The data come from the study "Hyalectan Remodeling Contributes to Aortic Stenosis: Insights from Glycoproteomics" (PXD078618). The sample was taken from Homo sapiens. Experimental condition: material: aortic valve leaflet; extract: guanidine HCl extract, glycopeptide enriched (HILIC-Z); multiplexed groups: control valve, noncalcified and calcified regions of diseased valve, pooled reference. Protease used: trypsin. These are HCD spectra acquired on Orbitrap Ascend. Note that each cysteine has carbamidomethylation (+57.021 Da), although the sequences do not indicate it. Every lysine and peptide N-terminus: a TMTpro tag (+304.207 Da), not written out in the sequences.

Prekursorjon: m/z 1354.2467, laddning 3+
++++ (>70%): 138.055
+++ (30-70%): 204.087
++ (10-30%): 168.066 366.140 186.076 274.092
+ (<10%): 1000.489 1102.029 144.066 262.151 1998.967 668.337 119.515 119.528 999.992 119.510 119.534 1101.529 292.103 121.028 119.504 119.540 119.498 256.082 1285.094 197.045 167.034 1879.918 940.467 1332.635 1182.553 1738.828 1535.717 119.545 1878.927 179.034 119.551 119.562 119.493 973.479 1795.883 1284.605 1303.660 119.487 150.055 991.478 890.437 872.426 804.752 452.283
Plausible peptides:
1. FENQTGFPPPDSR carrying about 2264 Da of N-glycan of unsettled composition, taking the precursor as the M+1 isotope peak - fairly high, 90%
Observed mass: 4059.718 Da
Peak labels: oxonium HexNAc fragment at 138.055; oxonium HexNAc fragment at 144.066; oxonium HexNAc-2H2O at 168.066; oxonium HexNAc-H2O at 186.076; oxonium HexNAc at 204.087; y2 at 262.151; oxonium HexHexNAc at 366.140; b1 at 452.283; y6 at 668.337; y8 at 872.426; y9 at 973.479; Y1 2+ at 999.992; Y1 2+ 13C at 1000.489; y10 at 1101.529; Y3 2+ at 1182.553; Y0 at 1795.883; Y1 at 1998.967